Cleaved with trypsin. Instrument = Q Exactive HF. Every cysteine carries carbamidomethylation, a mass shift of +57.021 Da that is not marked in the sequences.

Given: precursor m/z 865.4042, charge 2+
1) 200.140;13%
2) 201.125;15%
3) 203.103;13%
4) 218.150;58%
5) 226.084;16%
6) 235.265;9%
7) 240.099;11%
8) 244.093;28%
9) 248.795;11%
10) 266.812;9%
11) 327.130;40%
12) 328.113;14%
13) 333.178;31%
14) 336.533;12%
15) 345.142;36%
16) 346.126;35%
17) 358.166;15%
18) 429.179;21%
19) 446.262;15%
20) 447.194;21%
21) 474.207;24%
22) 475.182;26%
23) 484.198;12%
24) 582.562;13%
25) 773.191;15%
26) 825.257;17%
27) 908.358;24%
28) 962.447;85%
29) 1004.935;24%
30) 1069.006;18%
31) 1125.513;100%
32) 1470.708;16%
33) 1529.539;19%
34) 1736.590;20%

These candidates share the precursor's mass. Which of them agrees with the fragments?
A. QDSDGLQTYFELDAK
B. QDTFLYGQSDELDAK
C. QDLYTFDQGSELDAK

QDTFLYGQSDELDAK, labeled B.

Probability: 99%
Peak assignments: y2 (218.150), y3 (333.178), y4 (446.262), y9 (962.447), y10 (1125.513), b2 (244.093), b3 (345.142), y2-H2O (200.140), y2-NH3 (201.125), b2-H2O (226.084), b3-H2O (327.130), b3-NH3 (328.113), b4-NH3 (475.182)